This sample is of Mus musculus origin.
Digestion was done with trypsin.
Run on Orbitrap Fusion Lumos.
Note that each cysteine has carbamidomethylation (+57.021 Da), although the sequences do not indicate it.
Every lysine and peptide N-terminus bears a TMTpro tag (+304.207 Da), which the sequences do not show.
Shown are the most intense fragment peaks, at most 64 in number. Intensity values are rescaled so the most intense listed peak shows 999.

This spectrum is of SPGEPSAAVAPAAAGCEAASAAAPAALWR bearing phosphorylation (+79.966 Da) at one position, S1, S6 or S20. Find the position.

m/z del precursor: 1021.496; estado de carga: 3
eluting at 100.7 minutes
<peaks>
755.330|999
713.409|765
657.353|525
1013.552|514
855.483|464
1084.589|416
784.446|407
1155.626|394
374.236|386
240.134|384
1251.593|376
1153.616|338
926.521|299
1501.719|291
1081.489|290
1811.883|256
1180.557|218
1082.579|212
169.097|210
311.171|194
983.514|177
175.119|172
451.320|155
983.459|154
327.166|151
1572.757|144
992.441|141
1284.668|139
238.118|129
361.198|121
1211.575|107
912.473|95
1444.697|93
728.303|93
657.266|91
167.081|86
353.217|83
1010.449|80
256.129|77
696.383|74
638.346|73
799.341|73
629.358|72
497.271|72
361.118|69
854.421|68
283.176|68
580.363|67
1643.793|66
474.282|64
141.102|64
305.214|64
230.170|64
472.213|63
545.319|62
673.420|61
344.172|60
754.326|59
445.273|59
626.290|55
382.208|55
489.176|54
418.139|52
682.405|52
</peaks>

The modification is assigned to S1: S[+79.9663]PGEPSAAVAPAAAGCEAASAAAPAALWR. b1 at 472.213, b3 at 626.290 and b4 at 755.330 can be matched with the modification on S1, but not with it on S6. The site that agrees with b4 at 755.330, y10 at 1013.552 and y11 at 1084.589 is S1 and not S20.

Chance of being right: 0.99
Assignments:
141.102  internal-AP-CO
169.097  internal-AP
175.119  y1
238.118  internal-PSA-H2O
240.134  internal-APA
256.129  internal-PSA
305.214  whole tag
311.171  internal-APAA
327.166  internal-PSAA
344.172  y2-NH3
353.217  internal-PAAL
361.118  internal-CEA
361.198  y2
418.139  internal-AGCE
472.213  b1
474.282  y3
497.271  internal-PSAAVA
545.319  y4
626.290  b3
657.353  b4-H3PO4
696.383  y6-NH3
713.409  y6
755.330  b4
784.446  y7
855.483  y8
912.473  b7-H3PO4
926.521  y9
983.514  b8-H3PO4
992.441  b7-H2O
1010.449  b7
1013.552  y10
1081.489  b8
1082.579  b9-H3PO4
1084.589  y11
1153.616  b10-H3PO4
1155.626  y12
1180.557  b9
1251.593  b10
1284.668  y13
1444.697  y14
1501.719  y15
1572.757  y16
1643.793  y17
1811.883  y19